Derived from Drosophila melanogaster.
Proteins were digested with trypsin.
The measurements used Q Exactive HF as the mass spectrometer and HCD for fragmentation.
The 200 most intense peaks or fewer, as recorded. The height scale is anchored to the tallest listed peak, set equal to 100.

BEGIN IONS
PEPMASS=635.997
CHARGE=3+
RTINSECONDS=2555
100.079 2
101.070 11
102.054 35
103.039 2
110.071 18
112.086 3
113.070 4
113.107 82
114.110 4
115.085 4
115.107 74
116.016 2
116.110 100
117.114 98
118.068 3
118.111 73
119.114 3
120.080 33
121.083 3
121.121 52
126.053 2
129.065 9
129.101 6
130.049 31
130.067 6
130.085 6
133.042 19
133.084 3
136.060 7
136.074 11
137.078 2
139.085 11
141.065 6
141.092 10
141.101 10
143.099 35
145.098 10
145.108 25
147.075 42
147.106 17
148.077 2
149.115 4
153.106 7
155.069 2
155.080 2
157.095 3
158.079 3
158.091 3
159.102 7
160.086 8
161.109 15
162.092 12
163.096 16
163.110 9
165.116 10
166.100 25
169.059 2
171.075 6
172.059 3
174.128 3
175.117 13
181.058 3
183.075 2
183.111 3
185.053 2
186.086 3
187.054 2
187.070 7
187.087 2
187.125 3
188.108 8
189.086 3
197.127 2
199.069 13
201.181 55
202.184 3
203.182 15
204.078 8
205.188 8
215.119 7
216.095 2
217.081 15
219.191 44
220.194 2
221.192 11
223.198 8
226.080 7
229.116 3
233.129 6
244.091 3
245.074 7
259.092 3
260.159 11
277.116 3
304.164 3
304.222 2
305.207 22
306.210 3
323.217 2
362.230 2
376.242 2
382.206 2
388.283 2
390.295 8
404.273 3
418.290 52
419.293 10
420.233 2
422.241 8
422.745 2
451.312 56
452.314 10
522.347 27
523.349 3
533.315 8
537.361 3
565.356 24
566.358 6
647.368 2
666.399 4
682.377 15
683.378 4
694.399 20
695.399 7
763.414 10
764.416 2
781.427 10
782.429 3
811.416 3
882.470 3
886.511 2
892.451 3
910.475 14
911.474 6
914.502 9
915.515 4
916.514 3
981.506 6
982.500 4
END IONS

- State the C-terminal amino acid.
  Lysine [K].

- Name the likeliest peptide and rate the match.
  - [iTRAQ8plex]-LFESEANEC[Carbamidomethyl]AK[iTRAQ8plex] - firm

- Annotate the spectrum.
  102.054 (Imm-E); 113.107 (reporter); 114.110 (reporter); 115.107 (reporter); 116.110 (reporter); 117.114 (reporter); 118.111 (reporter); 119.114 (reporter); 121.121 (reporter); 133.042 (Imm-C(cam)); 305.207 (cleaved tag); 306.210 (cleaved tag 13C); 390.295 (a1); 418.290 (b1); 419.293 (b1 13C); 451.312 (y1); 452.314 (y1 13C); 522.347 (y2); 523.349 (y2 13C); 537.361 (a2); 565.356 (b2); 566.358 (b2 13C); 666.399 (a3); 682.377 (y3); 683.378 (y3 13C); 694.399 (b3); 695.399 (b3 13C); 763.414 (b4-H2O); 764.416 (b4-H2O 13C); 781.427 (b4); 782.429 (b4 13C); 811.416 (y4); 882.470 (a5); 892.451 (b5-H2O); 910.475 (b5); 911.474 (b5 13C); 981.506 (b6); 982.500 (b6 13C)

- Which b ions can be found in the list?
  b1, b2, b3, b4, b5 and b6.